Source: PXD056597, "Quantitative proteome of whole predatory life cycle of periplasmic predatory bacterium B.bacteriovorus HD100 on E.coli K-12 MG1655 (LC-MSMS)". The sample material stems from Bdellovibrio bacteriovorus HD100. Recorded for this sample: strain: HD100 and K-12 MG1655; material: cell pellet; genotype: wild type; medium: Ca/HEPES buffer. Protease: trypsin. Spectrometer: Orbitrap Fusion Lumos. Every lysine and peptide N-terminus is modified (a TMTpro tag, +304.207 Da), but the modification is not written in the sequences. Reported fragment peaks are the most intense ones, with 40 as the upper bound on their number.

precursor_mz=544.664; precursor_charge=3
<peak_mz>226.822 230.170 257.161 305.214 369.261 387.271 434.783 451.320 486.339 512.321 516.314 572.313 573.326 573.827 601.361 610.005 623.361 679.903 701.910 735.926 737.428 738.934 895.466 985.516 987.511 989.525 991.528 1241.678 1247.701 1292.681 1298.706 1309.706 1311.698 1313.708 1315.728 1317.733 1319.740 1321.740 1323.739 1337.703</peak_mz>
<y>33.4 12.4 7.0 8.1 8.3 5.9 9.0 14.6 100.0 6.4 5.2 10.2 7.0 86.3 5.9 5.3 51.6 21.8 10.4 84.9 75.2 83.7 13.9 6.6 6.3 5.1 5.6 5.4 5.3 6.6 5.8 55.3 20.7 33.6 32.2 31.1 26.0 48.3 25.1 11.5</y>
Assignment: KMYDVLVR (99%)
Modified residues: only the fixed ones
Monoisotopic mass: 1630.9726 Da
Bond coverage: 6 of 7
Source protein: ATP-dependent DNA helicase RecG (recG, Q6MKR1)
Position in protein: 86-93
Taxon: Bdellovibrio bacteriovorus
Labelled peaks: y2-NH3 at 257.16, cleaved tag at 305.21, b1^2+ at 369.26, y3 at 387.27, b2^2+ at 434.78, y4 at 486.34, b3^2+ at 516.31, b4^2+ at 573.83, y5 at 601.36, b5^2+ at 623.36, b6^2+ at 679.90, y7 at 895.47